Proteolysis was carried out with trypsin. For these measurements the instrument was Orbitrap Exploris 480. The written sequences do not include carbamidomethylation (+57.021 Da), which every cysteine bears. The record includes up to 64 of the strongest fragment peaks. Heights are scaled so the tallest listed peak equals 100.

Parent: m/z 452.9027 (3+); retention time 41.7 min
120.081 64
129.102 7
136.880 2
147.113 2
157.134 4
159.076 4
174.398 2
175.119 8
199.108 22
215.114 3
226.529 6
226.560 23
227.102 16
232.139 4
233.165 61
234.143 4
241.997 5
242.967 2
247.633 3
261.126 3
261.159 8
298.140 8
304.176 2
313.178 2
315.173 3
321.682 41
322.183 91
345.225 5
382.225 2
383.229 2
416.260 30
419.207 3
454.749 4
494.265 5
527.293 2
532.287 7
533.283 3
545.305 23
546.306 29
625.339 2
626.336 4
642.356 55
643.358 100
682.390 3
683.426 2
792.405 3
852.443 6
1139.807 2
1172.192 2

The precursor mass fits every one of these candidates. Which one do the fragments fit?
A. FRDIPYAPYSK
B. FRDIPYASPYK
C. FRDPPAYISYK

FRDIPYAPYSK (A). Series b and y, matched ions: 10 for A, 8 for B and 4 for C.

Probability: 0.99
Matched peaks: F immonium at 120.08, y3++ at 199.11, y1-H2O+ at 129.10, b4+ at 532.29, y4+ at 494.27, y2+ at 234.14, b3+ at 419.21, b6+ at 792.41, y4++ at 247.63, b5++ at 315.17, y1+ at 147.11, b2+ at 304.18
Probably mixed in: FLPEAIGR, 2+, precursor 451.76. Ions: y1+ at 175.12, y2+ at 232.14, b2+ at 261.16, y3+ at 345.23, y4+ at 416.26, y5+ at 545.31, y6+ at 642.36